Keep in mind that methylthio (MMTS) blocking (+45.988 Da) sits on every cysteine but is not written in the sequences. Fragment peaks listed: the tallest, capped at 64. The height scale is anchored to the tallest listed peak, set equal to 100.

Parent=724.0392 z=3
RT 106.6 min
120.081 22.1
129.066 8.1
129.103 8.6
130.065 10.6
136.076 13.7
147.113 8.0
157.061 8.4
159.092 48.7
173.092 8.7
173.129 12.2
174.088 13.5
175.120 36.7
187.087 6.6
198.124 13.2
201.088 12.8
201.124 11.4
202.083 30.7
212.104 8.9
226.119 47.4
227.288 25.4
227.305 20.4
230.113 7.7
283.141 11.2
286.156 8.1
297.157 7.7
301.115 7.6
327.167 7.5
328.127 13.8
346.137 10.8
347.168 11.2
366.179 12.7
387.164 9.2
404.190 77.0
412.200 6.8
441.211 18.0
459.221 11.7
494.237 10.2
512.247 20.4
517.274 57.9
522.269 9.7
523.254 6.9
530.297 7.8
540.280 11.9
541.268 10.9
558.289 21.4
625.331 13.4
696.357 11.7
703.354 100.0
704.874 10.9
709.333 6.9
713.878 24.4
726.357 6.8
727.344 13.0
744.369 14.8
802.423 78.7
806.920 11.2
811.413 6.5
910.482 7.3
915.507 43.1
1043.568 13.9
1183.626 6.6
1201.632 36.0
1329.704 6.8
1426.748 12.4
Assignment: NSGSLVWPQGTQIVWIGGDR - very strong, 99%
PTMs: none
Chemical formula: C97H148N28O29
Calculated mass: 2169.0967 Da
Precursor error: -0.4 ppm
Cleavages seen: 15 of 19
Measured neutral mass: 2169.096 Da
Order taken from the database: N1-S2, G3-S4, G10-T11, G18-D19
Annotated peaks: 159.092 -> immonium W | 173.129 -> int(SL-28) | 174.088 -> y3^2 | 175.120 -> y1 | 198.124 -> int(PQ-28) | 201.124 -> int(SL) | 202.083 -> b2 | 212.104 -> int(TQ-18) | 226.119 -> int(PQ) | 230.113 -> int(TQ) | 283.141 -> int(PQG) | 286.156 -> int(VW) | 328.127 -> b4-18 | 346.137 -> b4 | 347.168 -> y3 | 387.164 -> y4-17 | 404.190 -> y4 | 412.200 -> int(WPQ) | 441.211 -> b5-18 | 459.221 -> b5 | 512.247 -> int(PQGTQ) | 517.274 -> y5 | 530.297 -> a6 | 540.280 -> b6-18 | 541.268 -> b6-17 | 558.289 -> b6 | 625.331 -> int(PQGTQI) | 703.354 -> y6 | 704.874 -> y13-18^2 | 713.878 -> y13^2 | 726.357 -> b7-18 | 727.344 -> b7-17 | 744.369 -> b7 | 802.423 -> y7 | 806.920 -> y14^2 | 915.507 -> y8 | 1043.568 -> y9 | 1183.626 -> y11-18 | 1201.632 -> y11 | 1329.704 -> y12 | 1426.748 -> y13

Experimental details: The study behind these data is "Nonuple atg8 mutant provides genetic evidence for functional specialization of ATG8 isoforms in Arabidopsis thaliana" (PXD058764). Taxon: Arabidopsis thaliana. Sample details: strain: Col-0; material: seedlings, 7-day-old; extract: streptavidin pull-down of biotinylated proteins, on-bead trypsin digest. The protein sample was treated with trypsin for digestion. Acquisition: HCD on Orbitrap Exploris 480.